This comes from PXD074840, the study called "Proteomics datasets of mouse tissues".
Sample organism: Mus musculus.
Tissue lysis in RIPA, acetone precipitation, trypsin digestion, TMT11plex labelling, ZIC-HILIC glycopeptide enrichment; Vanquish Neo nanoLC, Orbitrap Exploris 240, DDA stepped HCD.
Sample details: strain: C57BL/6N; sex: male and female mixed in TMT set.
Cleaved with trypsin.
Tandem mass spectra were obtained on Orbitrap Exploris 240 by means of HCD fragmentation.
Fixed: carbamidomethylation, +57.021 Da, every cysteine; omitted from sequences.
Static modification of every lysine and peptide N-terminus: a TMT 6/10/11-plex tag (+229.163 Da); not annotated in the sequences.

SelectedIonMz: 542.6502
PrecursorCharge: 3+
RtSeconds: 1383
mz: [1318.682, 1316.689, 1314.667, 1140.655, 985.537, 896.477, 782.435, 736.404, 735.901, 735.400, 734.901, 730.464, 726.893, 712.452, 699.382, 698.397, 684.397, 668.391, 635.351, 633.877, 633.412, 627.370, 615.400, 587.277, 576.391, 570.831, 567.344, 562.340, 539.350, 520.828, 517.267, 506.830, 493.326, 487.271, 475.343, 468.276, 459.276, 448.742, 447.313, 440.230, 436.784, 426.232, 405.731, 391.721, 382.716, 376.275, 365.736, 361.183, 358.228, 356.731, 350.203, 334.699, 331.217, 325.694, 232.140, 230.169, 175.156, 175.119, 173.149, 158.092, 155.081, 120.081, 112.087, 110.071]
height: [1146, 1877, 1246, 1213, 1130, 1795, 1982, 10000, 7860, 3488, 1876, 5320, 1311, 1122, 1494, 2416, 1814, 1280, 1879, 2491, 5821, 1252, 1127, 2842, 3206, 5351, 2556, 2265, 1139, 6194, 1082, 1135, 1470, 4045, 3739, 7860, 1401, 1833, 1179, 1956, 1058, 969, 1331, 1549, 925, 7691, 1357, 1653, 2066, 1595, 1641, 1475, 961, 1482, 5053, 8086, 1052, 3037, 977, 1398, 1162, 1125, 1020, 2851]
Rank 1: THVTNNPGTVK
Confidence: 0.99
Theoretical neutral mass: 1624.9302 Da; Mass error: -0.9 ppm; From protein: PDZ and LIM domain 5 (Pdlim5, Q9CRA2); Species: Mus musculus; Order not fixed by the main ion series: none
Assigned peaks: 110.071 = immonium H | 155.081 = internal PG | 230.169 = cleaved tag | 325.694 = b4-H2O 2+ | 331.217 = b1 | 334.699 = b4 2+ | 356.731 = y5-H2O 2+ | 365.736 = y5 2+ | 376.275 = y1 | 382.716 = b5-H2O 2+ | 391.721 = b5 2+ | 440.230 = b6-NH3 2+ | 448.742 = b6 2+ | 468.276 = b2 | 475.343 = y2 | 517.267 = b8-NH3 2+ | 539.350 = a3 | 567.344 = b3 | 570.831 = y9-H2O 2+ | 576.391 = y3 | 615.400 = y4-H2O | 633.412 = y4 | 668.391 = b4 | 712.452 = y5-H2O | 730.464 = y5 | 782.435 = b5 | 896.477 = b6 | 1140.655 = y9-H2O